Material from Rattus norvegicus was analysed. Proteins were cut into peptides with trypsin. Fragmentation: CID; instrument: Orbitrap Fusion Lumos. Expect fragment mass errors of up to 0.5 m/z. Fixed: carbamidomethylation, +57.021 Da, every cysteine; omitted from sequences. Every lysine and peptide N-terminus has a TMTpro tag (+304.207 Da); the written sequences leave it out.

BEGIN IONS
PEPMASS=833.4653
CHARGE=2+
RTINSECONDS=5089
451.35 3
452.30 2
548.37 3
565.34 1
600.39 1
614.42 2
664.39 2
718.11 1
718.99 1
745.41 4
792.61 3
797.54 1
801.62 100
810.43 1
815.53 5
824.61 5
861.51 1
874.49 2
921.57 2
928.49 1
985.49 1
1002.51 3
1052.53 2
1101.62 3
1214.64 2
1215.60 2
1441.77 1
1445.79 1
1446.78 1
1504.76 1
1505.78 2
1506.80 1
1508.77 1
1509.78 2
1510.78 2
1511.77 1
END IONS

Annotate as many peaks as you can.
{"451.35": "y1 +K", "614.42": "y2 +Y", "745.41": "y3 +M", "1002.51": "y5 +QE", "1101.62": "y6 +V", "664.39": "b3 +M[+15.9949]IV", "792.61": "b4 +Q", "1052.53": "b6 +EM", "1215.60": "b7 +Y", "548.37": "b2-NH3", "824.61": "parent-H2O²⁺"}

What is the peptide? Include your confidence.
{"M[+15.9949]IVQEMYK": 0.99}

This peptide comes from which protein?
NCK interacting protein with SH3 domain (Nckipsd, D3ZWX4), residues 754 to 761.

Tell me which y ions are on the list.
y1, y2, y3, y5 and y6.

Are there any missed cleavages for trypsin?
No site was missed.